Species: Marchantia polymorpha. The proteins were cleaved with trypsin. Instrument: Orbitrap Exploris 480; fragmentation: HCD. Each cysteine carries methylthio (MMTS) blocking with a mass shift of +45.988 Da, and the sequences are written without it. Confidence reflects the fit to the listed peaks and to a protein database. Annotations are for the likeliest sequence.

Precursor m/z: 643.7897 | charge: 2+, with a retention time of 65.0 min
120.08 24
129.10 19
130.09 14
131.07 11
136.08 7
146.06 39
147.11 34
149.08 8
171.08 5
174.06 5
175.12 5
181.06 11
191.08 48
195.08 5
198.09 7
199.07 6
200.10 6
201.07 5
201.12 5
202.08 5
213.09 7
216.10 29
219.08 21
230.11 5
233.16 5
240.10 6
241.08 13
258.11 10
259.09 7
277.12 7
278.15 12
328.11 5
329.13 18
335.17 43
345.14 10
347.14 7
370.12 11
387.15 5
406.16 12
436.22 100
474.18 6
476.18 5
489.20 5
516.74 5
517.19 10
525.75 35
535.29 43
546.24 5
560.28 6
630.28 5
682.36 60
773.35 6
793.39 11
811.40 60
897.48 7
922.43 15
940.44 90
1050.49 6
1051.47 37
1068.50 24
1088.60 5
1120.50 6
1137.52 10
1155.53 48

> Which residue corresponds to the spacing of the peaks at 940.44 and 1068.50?
The separation is 128.06, consistent with glutamine (Q) at residue mass 128.06.

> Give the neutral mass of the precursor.
1285.565 Da, from (m/z − 1.00728) × 2.

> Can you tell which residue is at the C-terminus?
Lysine (K).

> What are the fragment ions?
y(1) 147.11
y(2) 278.15
y(3) 335.17
y(4) 436.22
y(5) 535.29
y(6) 682.36
y(7) 811.40
y(8) 940.44
y(9) 1068.50
y(10) 1155.53
b(2) 219.08
b(3) 347.14
b(4) 476.18
y(1)-18 129.10
y(1)-17 130.09
y(7)-18 793.39
y(8)-18 922.43
y(9)-18 1050.49
y(9)-17 1051.47
y(9)-18^2+ 525.75
y(10)-18 1137.52
b(2)-18 201.07
b(3)-18 329.13
a(2) 191.08
SQ-18 internal 198.09
VT internal 201.12
SQ internal 216.10
QE-28 internal 230.11
QE-18 internal 240.10
EE-18 internal 241.08
QE internal 258.11
EE internal 259.09
EF internal 277.12
SQE internal 345.14
QEE internal 387.15
EEF internal 406.16
SQEE internal 474.18
imm. F 120.08

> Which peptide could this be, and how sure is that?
{"MSQEEFVTGMK": 0.99}